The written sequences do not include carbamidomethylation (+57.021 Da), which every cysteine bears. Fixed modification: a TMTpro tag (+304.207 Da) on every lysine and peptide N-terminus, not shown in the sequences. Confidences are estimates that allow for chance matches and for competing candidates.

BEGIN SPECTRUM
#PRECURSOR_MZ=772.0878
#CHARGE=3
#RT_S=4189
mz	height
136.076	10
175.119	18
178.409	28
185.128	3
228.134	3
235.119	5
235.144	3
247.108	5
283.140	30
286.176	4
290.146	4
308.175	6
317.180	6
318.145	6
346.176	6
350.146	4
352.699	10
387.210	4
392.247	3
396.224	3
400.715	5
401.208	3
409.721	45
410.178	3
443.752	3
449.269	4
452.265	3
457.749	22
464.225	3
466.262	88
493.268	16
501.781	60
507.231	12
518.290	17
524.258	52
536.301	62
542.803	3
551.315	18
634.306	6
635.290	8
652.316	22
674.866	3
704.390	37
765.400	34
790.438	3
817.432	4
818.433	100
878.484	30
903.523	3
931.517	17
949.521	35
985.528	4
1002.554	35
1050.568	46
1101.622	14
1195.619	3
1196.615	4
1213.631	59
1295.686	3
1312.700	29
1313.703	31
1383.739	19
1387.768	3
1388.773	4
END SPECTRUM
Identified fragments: 175.119 [y1 +R], 290.146 [y2 +D], 524.258 [y4 +PH], 652.316 [y5 +Q], 765.400 [y6 +L], 878.484 [y7 +L], 949.521 [y8 +A], 1050.568 [y9 +T], 1213.631 [y10 +Y], 1312.700 [y11 +V], 1383.739 [y12 +A], 392.247 [b1 +S], 449.269 [b2 +G], 536.301 [b3 +S], 704.390 [b5 +PA], 818.433 [b6 +N], 931.517 [b7 +L], 1002.554 [b8 +A], 1101.622 [b9 +V], 410.178 [y3-NH3], 507.231 [y4-NH3], 634.306 [y5-H2O], 635.290 [y5-NH3], 318.145 [y5-NH3++], 466.262 [y8-H2O++], 1195.619 [y10-H2O], 1196.615 [y10-NH3], 1295.686 [y11-NH3], 518.290 [b3-H2O], 985.528 [b8-NH3], 790.438 [a6], 903.523 [a7], 185.128 [internal LA], 228.134 [internal NL], 235.119 [internal PH], 283.140 [internal PAN], 286.176 [internal TAL], 350.146 [internal PHD], 396.224 [internal PANL], 136.076 [imm(Y)], 1313.703 [y11 isotope]
First choice: SGSPANLAVYTALLQPHDR
How sure: very high
Monoisotopic mass: 2313.2402 Da
Cleavages seen: 16 of 18
Species: Homo sapiens
Measured neutral mass: 2313.242 Da
Cleavage: one end was not made by the enzyme

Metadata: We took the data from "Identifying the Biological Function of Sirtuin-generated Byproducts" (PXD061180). This one is from Homo sapiens. Sample conditions: strain: HCT116; material: cell lysate; extract: soluble fraction after 48-58 °C heat gradient; multiplexed treatments: water control, O-acetyl-ADP-ribose, ADP-ribose, nicotinamide, NAD, AMP (1 mM each). Digestion protease: trypsin. Note that the data were acquired on Orbitrap Fusion Lumos with HCD fragmentation.